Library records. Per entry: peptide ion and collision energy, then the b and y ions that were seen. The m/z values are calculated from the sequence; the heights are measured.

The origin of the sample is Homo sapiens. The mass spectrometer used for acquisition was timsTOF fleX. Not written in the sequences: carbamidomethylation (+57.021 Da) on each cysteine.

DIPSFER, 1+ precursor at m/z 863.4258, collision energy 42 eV
413.203:1000 b4
451.230:592 y3
635.315:87 y5
689.314:505 b6
748.399:689 y6

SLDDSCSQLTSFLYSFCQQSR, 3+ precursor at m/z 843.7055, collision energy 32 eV
262.151:517 y2
339.653:530 y5++
390.210:629 y3
431.177:616 b4
518.209:755 b5
518.268:695 y4
538.235:1000 y8++
594.777:643 y9++
668.311:503 y10++
678.240:470 b6
678.299:768 y5
711.827:417 y11++
765.272:503 b7
825.367:497 y6
893.331:490 b8
912.399:530 y7
926.438:430 y15++
1006.415:192 b9
1049.970:252 y17++
1075.463:675 y8
1107.462:285 b10
1107.483:305 y18++
1164.997:358 y19++
1188.547:338 y9
1194.494:159 b11
1335.615:73 y10
1341.563:417 b12
1454.647:245 b13

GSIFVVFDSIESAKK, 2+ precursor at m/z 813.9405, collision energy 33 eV
258.145:500 b3
275.208:573 y2
405.213:845 b4
433.277:491 y4
504.282:509 b5
562.320:245 y5
603.350:764 b6
675.404:800 y6
750.419:536 b7
762.436:373 y7
865.445:1000 b8
877.463:427 y8
1024.531:782 y9
1123.599:555 y10
1222.668:591 y11
1369.736:373 y12

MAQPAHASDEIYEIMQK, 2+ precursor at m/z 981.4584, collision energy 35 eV
519.296:513 y4
636.292:1000 b6
648.339:688 y5
811.402:987 y6
1631.773:288 y14
1687.745:663 b15

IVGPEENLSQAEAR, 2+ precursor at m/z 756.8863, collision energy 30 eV
246.156:663 y2
375.199:363 y3
446.236:1000 y4
496.277:301 b5
574.294:502 y5
625.319:270 b6
661.326:420 y6
739.362:249 b7
774.410:332 y7
852.446:295 b8
888.453:580 y8
939.478:487 b9
1017.496:285 y9
1067.537:104 b10
1138.574:135 b11
1146.539:238 y10
1243.591:285 y11
1267.616:311 b12
1300.613:492 y12
1399.681:135 y13

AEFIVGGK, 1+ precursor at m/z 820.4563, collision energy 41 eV
348.155:591 b3
360.224:1000 y4
461.239:774 b4
617.329:539 b6
620.377:443 y6
674.351:574 b7

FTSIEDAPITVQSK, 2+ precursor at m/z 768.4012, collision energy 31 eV
249.123:353 b2
336.155:394 b3
362.203:543 y3
449.239:339 b4
461.272:366 y4
562.320:276 y5
578.282:521 b5
675.404:389 y6
693.309:575 b6
764.346:344 b7
772.456:1000 y7
843.493:348 y8
861.399:321 b8
958.520:679 y9
974.483:68 b9
1075.531:95 b10
1087.563:896 y10
1174.599:430 b11
1200.647:118 y11
1287.679:452 y12
1389.690:244 b13

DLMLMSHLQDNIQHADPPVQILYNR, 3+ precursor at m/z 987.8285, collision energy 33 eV
691.315:962 b6
711.878:737 y12++
828.374:1000 b7
838.898:387 b14++
931.930:850 b16++
1099.626:112 y9
1179.601:688 y20++

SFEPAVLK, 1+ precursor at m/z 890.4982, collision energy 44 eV
260.197:848 y2
359.265:1000 y3
527.355:752 y5
532.240:505 b5
631.309:619 b6
656.398:581 y6
744.393:105 b7

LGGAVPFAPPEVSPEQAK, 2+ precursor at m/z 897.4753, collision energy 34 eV
299.171:1000 b4
398.240:841 b5
495.293:968 b6
572.304:897 y5
642.361:770 b7
659.336:71 y6
713.398:635 b8
810.451:421 b9
887.447:532 y8
984.500:246 y9
1036.546:357 b11
1081.552:190 y10
1152.589:444 y11
1396.711:302 y13